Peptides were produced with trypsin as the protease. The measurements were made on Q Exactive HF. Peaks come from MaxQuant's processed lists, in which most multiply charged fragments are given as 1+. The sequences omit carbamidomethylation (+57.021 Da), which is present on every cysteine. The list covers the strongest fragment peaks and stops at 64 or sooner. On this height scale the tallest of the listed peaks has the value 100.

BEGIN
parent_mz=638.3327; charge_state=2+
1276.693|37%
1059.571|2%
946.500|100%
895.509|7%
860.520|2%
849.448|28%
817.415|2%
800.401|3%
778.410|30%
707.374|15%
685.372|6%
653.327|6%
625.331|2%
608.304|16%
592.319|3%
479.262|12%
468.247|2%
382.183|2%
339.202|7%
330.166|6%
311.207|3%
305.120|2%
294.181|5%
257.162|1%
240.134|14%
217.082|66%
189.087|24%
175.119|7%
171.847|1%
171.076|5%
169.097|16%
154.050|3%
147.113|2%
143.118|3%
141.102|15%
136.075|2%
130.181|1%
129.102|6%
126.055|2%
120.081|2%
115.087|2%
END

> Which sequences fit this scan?
SEIPAAVEGGAFK 99%

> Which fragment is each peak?
y1 (147.11); y2 (294.18); y5 (479.26); y6 (608.30); y7 (707.37); y8 (778.41); y9 (849.45); y10 (946.50); b2 (217.08); b3 (330.17); y1-H2O (129.10); a2 (189.09); internal-PA-CO (141.10); internal-PA (169.10); internal-PAA (240.13); internal-PAAV (339.20); internal-PAAVE (468.25); imm. F (120.08)

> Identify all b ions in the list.
b2 and b3.